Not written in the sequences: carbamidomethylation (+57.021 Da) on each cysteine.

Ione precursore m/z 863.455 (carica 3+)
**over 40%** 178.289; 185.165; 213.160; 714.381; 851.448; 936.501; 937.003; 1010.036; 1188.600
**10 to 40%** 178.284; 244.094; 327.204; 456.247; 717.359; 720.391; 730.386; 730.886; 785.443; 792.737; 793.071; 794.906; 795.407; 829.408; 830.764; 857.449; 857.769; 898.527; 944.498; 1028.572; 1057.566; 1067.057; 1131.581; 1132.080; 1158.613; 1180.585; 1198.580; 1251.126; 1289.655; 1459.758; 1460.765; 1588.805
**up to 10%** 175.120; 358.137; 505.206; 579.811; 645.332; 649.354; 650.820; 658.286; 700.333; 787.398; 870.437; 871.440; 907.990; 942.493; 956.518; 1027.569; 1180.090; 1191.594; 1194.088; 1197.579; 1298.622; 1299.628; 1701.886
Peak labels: no ion series assigned
Best match: no confident match

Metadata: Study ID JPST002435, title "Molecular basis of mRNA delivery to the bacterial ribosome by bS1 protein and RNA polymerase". Sample organism: Escherichia coli. Sample details: fraction: peptide SEC fraction 7. Enzymatic digestion was performed using trypsin. MS2 spectra: HCD, acquired on Orbitrap Fusion Lumos.